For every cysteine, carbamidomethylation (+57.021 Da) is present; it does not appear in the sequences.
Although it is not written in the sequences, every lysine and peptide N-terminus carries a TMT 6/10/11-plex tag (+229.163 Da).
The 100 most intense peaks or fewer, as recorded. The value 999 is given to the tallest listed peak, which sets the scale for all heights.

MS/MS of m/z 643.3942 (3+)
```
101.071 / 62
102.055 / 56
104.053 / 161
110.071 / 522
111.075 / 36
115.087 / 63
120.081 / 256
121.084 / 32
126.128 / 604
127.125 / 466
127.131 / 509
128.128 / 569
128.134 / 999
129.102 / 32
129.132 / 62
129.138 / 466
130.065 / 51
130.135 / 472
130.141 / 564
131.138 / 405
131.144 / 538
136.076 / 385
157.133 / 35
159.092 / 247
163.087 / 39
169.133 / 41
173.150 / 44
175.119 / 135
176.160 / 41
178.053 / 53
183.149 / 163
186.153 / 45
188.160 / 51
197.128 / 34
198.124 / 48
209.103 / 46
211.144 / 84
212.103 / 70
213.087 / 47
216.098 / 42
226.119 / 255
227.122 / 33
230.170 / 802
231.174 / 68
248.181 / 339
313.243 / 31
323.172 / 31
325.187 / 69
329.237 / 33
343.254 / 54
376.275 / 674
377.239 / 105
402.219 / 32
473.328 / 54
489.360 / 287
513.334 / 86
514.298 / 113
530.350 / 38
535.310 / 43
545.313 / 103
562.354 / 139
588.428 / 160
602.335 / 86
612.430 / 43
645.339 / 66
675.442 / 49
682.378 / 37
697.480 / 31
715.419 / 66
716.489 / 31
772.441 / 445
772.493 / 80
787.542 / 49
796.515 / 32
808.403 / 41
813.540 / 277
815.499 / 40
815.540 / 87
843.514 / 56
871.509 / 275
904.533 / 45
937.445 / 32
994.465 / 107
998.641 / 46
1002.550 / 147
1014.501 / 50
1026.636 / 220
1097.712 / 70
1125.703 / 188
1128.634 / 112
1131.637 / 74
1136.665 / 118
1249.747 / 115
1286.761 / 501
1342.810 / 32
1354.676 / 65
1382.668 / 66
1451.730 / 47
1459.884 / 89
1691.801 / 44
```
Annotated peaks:
| m/z | ion |
|---|---|
| 376.275 | y1 |
| 489.360 | y2 |
| 588.428 | y3 |
| 716.489 | y4 |
| 813.540 | y5 |
| 343.254 | b1 |
| 545.313 | b3 |
| 602.335 | b4 |
| 715.419 | b5 |
| 772.441 | b6 |
| 871.509 | b7 |
| 1002.550 | b8 |
| 796.515 | y5-NH3 |
| 843.514 | a7 |
| 325.187 | int PQV |
| 101.071 | Q immonium |
| 104.053 | M immonium |
| 230.170 | intact tag |
| 126.128 | reporter ion |
| 127.125 | reporter ion |
| 127.131 | reporter ion |
| 128.128 | reporter ion |
| 128.134 | reporter ion |
| 129.132 | reporter ion |
| 129.138 | reporter ion |
| 130.135 | reporter ion |
| 130.141 | reporter ion |
| 131.138 | reporter ion |
| 131.144 | reporter ion |
| 231.174 | intact tag isotope |
Putative peptide: LSDGIGVMLPQVLK
Posterior probability: 99%
Elemental formula: C82[13C]8H156N18[15N]2O23S | Precursor error: +1.3 ppm | Bond coverage: 12 of 13 | Protein match: DNA mismatch repair protein Msh6 (MSH6, P52701) | Organism: Homo sapiens | Precursor neutral mass: 1927.161 Da | Stretches of unproven order: S2-D3

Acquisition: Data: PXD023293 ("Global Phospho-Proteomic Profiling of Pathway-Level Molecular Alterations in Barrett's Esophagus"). Source organism: Homo sapiens. Digestion of the proteins employed trypsin. Mass spectrometer: Q Exactive HF-X. The peak lists were processed by MaxQuant, which moves fragments of known charge to their 1+ m/z.